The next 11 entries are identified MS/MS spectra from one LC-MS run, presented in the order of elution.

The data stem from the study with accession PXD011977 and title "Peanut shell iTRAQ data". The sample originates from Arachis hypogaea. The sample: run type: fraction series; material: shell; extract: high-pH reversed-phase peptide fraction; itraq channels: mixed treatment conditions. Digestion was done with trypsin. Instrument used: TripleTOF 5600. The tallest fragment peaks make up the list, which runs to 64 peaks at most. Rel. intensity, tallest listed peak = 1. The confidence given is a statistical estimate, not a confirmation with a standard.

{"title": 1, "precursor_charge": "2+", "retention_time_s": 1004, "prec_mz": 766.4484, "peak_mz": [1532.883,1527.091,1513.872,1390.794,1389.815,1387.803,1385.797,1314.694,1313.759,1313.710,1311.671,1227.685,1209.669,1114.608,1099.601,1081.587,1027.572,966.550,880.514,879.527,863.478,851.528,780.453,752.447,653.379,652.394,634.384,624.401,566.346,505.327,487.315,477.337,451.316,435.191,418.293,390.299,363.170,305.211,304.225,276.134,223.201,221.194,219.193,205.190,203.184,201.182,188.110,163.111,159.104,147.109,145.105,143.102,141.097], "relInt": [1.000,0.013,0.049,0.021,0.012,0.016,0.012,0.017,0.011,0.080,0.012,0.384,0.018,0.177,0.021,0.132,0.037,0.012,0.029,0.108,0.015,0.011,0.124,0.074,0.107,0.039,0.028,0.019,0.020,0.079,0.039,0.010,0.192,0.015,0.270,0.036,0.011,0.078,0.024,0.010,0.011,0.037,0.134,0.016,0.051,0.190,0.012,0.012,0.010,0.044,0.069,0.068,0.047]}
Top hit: [+304.2054]-LSFQVSDK[+304.2054] (high)
Marked peaks: 305.211 = intact tag, 390.299 = a1, 418.293 = b1, 451.316 = y1, 477.337 = a2, 487.315 = b2-H2O, 505.327 = b2, 566.346 = y2, 624.401 = a3, 634.384 = b3-H2O, 652.394 = b3, 653.379 = y3, 752.447 = y4, 780.453 = b4, 851.528 = a5, 863.478 = y5-NH3, 879.527 = b5, 880.514 = y5, 966.550 = b6, 1027.572 = y6, 1081.587 = b7, 1114.608 = y7

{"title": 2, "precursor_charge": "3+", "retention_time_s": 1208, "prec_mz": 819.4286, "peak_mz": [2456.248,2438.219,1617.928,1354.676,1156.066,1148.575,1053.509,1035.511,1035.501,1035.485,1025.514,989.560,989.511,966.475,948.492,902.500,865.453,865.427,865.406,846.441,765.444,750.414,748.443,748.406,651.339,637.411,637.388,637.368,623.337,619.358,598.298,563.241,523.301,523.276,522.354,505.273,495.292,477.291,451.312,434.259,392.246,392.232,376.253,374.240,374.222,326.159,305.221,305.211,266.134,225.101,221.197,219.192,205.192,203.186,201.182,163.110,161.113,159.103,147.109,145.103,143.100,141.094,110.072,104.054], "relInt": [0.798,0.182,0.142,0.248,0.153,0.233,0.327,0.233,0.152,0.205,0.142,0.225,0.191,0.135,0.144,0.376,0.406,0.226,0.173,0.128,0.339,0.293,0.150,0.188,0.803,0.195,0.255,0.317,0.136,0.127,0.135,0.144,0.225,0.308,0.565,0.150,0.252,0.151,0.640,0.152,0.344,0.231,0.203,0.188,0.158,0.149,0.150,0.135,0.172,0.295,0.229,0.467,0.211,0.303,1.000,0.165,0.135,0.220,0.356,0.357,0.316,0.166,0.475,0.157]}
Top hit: [+304.2054]-SMQVDTSIMGLSHQDAK[+304.2054] (high)
Marked peaks: 104.054 = imm(M), 110.072 = imm(H), 305.211 = intact tag, 374.222 = y4-H2O++, 392.246 = b1, 451.312 = y1, 495.292 = a2, 505.273 = b2-H2O, 522.354 = y2, 523.276 = b2, 623.337 = a3, 637.388 = y3, 651.339 = b3, 748.406 = y4-NH3, 750.414 = b4, 765.444 = y4, 865.427 = b5, 902.500 = y5, 948.492 = b6-H2O, 966.475 = b6, 1035.511 = b7-H2O, 1053.509 = b7, 1148.575 = b8-H2O, 1354.676 = b10

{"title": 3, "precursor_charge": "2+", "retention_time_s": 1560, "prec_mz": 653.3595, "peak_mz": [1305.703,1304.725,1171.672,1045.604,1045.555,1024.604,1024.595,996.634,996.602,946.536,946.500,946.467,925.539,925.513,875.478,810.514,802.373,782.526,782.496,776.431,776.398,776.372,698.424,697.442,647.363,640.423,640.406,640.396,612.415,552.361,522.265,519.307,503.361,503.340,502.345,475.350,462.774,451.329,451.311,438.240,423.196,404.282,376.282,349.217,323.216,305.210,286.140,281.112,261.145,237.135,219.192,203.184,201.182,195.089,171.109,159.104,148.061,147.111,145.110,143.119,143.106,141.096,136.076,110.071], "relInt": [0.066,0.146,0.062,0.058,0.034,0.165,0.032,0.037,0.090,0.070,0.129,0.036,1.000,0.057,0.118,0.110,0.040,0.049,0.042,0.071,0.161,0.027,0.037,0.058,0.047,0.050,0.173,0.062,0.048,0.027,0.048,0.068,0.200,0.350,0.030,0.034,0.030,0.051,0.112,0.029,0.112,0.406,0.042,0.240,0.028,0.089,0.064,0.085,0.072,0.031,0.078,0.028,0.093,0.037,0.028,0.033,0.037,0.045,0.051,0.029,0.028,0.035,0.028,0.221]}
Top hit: [+304.2054]-VDQEVAVLE (high)
Marked peaks: 148.061 = y1, 261.145 = y2, 376.282 = a1, 404.282 = b1, 519.307 = b2, 647.363 = b3, 776.398 = b4, 875.478 = b5, 946.500 = b6, 1045.604 = b7

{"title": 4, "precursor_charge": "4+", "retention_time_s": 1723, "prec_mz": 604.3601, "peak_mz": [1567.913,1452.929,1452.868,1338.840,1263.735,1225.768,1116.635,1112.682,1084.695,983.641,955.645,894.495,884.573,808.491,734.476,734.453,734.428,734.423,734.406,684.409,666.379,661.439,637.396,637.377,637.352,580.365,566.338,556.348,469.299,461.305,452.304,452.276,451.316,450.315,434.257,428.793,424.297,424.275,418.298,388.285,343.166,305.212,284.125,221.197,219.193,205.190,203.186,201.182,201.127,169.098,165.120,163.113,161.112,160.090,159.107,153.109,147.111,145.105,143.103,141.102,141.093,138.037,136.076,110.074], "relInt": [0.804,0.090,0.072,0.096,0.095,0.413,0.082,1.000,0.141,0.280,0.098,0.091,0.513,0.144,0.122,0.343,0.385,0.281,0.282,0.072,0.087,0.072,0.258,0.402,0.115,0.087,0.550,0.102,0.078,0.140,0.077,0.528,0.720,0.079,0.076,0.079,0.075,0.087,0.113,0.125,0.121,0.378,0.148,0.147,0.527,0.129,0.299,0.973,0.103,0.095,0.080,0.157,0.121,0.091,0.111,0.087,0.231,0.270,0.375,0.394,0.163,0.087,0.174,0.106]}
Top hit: [+304.2054]-FK[+304.2054]VEIINDLPADK[+304.2054] (high)
Marked peaks: 305.212 = intact tag, 451.316 = y1, 452.276 = b1, 566.338 = y2, 637.377 = y3, 734.428 = y4, 884.573 = b2, 955.645 = a3, 983.641 = b3, 1084.695 = a4, 1112.682 = b4, 1225.768 = b5, 1338.840 = b6, 1567.913 = b8

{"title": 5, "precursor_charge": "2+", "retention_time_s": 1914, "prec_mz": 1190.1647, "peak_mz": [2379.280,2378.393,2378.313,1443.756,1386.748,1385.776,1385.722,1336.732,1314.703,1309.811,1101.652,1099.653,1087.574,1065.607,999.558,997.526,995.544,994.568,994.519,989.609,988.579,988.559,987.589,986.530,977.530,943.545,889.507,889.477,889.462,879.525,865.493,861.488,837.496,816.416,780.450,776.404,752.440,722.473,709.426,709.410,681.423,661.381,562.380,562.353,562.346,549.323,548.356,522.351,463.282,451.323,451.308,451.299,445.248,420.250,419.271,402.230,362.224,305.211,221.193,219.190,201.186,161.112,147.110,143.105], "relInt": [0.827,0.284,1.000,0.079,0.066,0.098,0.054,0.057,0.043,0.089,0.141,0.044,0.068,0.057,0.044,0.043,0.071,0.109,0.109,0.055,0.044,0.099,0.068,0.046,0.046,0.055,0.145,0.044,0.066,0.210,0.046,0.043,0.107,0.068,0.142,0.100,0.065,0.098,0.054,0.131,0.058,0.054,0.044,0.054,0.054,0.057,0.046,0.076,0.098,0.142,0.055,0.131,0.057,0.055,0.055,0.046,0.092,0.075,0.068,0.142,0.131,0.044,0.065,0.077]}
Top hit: [+304.2054]-GTVFAVDASGAYVDVTAK[+304.2054] (high)
Marked peaks: 305.211 = intact tag, 451.323 = y1, 463.282 = b2, 522.351 = y2, 562.353 = b3, 681.423 = a4, 709.426 = b4, 722.473 = y4, 780.450 = b5, 837.496 = y5, 879.525 = b6, 994.568 = b7, 1065.607 = b8, 1314.703 = y10, 1385.776 = y11, 1443.756 = b12

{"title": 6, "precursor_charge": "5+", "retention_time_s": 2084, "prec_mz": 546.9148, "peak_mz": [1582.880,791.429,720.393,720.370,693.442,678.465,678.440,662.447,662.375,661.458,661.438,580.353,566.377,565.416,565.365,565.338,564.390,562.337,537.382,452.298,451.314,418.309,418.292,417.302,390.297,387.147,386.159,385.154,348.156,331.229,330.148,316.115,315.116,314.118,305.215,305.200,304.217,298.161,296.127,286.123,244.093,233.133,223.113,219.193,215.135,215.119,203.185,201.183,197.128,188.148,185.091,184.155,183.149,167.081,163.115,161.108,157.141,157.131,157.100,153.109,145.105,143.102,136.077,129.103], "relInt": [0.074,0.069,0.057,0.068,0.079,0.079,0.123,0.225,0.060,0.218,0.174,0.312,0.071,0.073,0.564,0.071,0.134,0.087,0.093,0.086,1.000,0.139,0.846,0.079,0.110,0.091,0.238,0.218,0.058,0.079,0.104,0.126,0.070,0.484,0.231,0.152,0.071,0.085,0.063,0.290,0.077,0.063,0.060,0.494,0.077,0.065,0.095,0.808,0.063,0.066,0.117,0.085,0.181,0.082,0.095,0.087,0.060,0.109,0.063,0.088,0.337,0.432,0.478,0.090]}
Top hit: [+304.2054]-IFLAGDK[+304.2054]DNVIDQIEK[+304.2054] (fairly high)
Marked peaks: 390.297 = a1, 418.292 = b1, 451.314 = y1, 562.337 = y2-H2O, 565.365 = b2, 580.353 = y2, 662.375 = internal-K[+304.2054]DN, 678.440 = b3, 693.442 = y3, 1582.880 = b9

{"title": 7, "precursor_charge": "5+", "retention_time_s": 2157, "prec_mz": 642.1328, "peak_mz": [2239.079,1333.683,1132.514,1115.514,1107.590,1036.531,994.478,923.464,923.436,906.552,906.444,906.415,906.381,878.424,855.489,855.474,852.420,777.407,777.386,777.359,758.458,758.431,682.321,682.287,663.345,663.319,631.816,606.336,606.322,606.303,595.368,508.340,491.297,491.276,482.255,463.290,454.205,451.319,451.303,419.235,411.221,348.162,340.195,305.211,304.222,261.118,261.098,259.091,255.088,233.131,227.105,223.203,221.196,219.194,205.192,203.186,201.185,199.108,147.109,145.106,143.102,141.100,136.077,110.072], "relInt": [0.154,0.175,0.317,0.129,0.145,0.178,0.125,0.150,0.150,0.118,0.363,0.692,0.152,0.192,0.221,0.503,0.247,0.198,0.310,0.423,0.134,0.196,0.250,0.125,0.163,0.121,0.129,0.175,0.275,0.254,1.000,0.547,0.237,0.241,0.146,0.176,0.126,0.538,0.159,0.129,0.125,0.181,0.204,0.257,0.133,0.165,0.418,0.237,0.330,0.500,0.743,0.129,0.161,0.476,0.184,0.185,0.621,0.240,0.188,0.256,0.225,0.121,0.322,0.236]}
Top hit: [+304.2054]-WDGNEPELAAVATGSHIDAIPYSGK[+304.2054] (high)
Marked peaks: 110.072 = imm(H), 136.077 = imm(Y), 305.211 = intact tag, 411.221 = internal-PELA, 419.235 = y5-H2O++, 451.319 = y1, 463.290 = a1, 491.297 = b1, 508.340 = y2, 595.368 = y3, 606.322 = b2, 663.345 = b3, 758.431 = y4, 777.386 = b4, 855.489 = y5, 906.415 = b5, 1115.514 = b7-NH3, 1132.514 = b7, 2239.079 = b19

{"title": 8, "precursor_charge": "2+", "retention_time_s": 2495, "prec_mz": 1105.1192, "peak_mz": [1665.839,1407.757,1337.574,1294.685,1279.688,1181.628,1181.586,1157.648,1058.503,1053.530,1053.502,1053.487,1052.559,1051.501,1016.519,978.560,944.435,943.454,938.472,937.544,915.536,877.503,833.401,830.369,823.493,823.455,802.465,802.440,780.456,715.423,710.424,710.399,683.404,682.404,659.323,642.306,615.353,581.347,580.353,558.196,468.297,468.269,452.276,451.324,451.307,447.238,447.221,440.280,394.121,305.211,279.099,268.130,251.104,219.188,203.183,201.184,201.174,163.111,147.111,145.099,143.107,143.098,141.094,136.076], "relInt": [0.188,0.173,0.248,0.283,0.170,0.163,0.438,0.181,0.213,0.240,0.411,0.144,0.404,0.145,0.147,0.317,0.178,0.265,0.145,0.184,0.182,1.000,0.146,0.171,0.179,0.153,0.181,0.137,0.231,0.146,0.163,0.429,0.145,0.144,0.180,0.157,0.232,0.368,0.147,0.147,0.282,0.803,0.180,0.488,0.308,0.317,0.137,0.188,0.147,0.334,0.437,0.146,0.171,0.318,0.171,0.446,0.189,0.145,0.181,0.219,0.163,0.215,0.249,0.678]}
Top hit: [+304.2054]-YLEINDEILSTYK[+304.2054] (high)
Marked peaks: 136.076 = imm(Y), 305.211 = intact tag, 440.280 = a1, 451.324 = y1, 468.269 = b1, 682.404 = a3, 710.399 = b3, 715.423 = y3, 802.465 = y4, 823.493 = b4, 915.536 = y5, 937.544 = b5, 1052.559 = b6, 1181.586 = b7, 1294.685 = b8, 1407.757 = b9

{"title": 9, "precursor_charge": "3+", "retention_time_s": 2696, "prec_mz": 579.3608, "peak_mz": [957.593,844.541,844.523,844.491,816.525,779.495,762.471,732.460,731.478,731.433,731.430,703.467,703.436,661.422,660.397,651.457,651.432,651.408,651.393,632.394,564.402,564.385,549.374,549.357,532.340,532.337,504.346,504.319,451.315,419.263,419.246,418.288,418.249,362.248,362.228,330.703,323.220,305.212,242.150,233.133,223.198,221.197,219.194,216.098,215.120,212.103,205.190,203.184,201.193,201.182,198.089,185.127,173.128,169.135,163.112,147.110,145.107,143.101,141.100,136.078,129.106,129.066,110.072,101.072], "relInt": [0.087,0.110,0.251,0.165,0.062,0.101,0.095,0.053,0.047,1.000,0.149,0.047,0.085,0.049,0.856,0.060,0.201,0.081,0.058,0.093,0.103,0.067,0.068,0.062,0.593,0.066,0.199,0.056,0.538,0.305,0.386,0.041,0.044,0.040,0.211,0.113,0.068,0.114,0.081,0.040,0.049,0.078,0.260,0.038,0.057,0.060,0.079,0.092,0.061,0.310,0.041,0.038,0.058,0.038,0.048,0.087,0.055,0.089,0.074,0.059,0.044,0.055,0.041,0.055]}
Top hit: [+304.2054]-GGLQALLQSIK[+304.2054] (high)
Marked peaks: 101.072 = imm(Q), 185.127 = internal-AL, 198.089 = internal-QS-H2O, 216.098 = internal-QS, 242.150 = internal-LQ, 305.212 = intact tag, 362.228 = b1, 419.263 = b2, 451.315 = y1, 504.346 = a3, 532.340 = b3, 564.402 = y2, 651.432 = y3, 660.397 = b4, 703.436 = a5, 731.433 = b5, 762.471 = y4-NH3, 779.495 = y4, 816.525 = a6, 844.523 = b6, 957.593 = b7

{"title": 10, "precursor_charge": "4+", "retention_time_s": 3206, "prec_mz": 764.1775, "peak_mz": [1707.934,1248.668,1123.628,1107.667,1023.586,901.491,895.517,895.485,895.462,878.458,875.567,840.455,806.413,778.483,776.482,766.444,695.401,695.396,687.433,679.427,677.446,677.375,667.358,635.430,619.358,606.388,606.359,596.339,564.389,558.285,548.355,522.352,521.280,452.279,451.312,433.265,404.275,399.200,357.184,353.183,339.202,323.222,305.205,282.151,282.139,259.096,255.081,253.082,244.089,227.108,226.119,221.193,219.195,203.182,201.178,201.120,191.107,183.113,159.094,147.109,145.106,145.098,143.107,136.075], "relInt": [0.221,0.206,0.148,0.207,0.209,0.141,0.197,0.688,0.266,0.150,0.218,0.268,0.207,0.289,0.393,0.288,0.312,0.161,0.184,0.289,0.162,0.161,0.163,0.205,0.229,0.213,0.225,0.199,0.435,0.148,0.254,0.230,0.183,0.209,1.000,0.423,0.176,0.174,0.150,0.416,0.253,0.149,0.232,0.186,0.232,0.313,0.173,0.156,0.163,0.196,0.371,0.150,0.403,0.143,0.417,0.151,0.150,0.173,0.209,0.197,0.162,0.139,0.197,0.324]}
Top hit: [+304.2054]-QYVAEIPQLSNLEVWFQRPK[+304.2054] (fairly high)
Marked peaks: 136.075 = imm(Y), 159.094 = imm(W), 339.202 = internal-IPQ, 433.265 = b1, 451.312 = y1, 596.339 = b2, 687.433 = y3-NH3, 695.401 = b3, 766.444 = b4, 878.458 = b5-NH3, 895.485 = b5, 1023.586 = y14++, 1707.934 = y11

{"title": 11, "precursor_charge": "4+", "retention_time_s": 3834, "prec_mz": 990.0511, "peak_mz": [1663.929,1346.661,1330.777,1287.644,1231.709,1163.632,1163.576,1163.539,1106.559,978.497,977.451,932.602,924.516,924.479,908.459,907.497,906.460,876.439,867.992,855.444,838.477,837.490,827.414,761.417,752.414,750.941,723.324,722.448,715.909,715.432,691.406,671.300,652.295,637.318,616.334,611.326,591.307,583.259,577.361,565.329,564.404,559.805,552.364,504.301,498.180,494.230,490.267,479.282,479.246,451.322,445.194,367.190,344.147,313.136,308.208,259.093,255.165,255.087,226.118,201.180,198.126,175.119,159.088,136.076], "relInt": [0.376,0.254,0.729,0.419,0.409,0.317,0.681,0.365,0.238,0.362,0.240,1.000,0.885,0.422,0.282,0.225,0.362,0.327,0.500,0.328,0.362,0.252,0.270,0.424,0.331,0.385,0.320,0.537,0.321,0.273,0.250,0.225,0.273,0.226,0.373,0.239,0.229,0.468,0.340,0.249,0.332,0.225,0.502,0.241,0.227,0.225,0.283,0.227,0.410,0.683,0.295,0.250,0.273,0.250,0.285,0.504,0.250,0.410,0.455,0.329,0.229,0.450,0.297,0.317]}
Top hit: [+304.2054]-ANYLASPPLVVAYALAGTVDIDFETEPIGITK[+304.2054] (fairly high)
Marked peaks: 136.076 = imm(Y), 344.147 = internal-DID, 451.322 = y1, 552.364 = y2, 837.490 = b5, 907.497 = b6-NH3, 924.516 = b6, 932.602 = y6, 1231.709 = b9, 1330.777 = b10, 1663.929 = b13